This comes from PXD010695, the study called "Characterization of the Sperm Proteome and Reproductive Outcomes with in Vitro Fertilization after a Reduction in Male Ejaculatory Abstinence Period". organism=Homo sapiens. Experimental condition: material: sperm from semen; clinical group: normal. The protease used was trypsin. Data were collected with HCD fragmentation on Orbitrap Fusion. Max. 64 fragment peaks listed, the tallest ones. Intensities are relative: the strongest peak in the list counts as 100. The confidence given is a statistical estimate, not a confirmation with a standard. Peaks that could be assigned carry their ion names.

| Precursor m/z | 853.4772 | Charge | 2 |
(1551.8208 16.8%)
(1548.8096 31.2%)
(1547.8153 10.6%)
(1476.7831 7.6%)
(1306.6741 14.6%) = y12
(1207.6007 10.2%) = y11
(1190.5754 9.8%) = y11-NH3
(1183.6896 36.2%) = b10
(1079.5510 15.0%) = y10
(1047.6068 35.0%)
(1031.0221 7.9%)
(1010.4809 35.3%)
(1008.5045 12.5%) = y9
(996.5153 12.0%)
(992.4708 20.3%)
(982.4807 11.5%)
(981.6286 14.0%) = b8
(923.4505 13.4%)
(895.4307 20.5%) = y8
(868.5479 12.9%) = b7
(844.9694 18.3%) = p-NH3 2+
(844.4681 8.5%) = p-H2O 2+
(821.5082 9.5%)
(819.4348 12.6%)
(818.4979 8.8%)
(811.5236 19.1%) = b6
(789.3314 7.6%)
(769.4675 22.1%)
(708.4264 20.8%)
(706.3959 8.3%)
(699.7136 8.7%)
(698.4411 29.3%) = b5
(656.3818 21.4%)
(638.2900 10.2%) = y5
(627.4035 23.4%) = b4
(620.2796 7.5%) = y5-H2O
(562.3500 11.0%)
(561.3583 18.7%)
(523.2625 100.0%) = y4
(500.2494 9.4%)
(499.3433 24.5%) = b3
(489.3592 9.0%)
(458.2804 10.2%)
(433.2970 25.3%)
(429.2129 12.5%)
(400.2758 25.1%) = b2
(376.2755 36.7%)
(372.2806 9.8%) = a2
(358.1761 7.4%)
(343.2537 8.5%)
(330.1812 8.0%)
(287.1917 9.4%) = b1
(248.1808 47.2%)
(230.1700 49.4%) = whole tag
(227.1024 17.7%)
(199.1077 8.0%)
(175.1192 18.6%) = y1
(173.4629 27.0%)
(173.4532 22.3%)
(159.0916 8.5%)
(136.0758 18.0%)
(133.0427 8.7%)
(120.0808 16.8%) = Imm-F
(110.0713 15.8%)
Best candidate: [TMT6plex]-GLVQALGLSN[Deamidated]FNSR, 0.99
Mods: a TMT 6/10/11-plex tag on the N-terminus and deamidation on N10
Chemical formula: C72[13C]4H125N20[15N]O23
Monoisotopic mass: 1704.9362 Da
Matched intensity: 44%
Taxon: Homo sapiens
Precursor neutral mass: 1704.940 Da